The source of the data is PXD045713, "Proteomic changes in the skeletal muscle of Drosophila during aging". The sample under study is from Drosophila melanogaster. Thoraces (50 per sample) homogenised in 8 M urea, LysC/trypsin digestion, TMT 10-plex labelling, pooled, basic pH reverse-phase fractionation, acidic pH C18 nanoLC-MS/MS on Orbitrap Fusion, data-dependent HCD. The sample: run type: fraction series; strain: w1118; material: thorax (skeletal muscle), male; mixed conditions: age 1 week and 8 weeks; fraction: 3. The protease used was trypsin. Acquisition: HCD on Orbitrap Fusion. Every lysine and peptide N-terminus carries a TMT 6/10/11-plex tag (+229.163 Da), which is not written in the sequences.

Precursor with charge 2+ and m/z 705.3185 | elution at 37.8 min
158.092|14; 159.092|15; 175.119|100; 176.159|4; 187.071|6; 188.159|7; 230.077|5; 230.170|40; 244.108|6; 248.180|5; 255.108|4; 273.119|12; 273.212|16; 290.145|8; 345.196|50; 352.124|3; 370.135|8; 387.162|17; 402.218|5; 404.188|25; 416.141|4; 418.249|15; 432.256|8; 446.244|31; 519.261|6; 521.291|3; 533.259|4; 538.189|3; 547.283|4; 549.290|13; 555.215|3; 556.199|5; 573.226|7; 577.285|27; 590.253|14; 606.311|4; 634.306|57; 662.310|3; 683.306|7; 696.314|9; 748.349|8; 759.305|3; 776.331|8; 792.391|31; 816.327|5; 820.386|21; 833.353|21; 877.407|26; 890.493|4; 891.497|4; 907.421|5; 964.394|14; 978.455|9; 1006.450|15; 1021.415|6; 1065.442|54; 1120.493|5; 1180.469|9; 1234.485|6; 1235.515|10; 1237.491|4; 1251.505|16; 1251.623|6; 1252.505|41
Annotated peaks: 158.092 (y1-NH3), 159.092 (imm W), 175.119 (y1), 187.071 (int. GE), 230.077 (int. ND), 230.170 (intact tag), 244.108 (int. GW), 273.119 (y2-NH3), 290.145 (y2), 345.196 (b1), 387.162 (y3-NH3), 404.188 (y3), 416.141 (int. GEND), 418.249 (a2), 446.244 (b2), 549.290 (a3), 573.226 (y5-NH3), 577.285 (b3), 590.253 (y5), 606.311 (a4), 634.306 (b4), 696.314 (prec-H2O^2), 759.305 (y6-NH3), 776.331 (y6), 792.391 (a5), 816.327 (y7-NH3), 820.386 (b5), 833.353 (y7), 877.407 (b6), 964.394 (y8), 978.455 (a7), 1006.450 (b7), 1065.442 (y9), 1120.493 (b8), 1235.515 (b9)
Assignment: DTMGWGENDR (confident)
Chemical formula: C55[13C]4H89N16[15N]O21S
Error: -1.4 ppm
Bond coverage: 9 of 9
Precursor neutral mass: 1408.622 Da
Residues the ladder does not order: none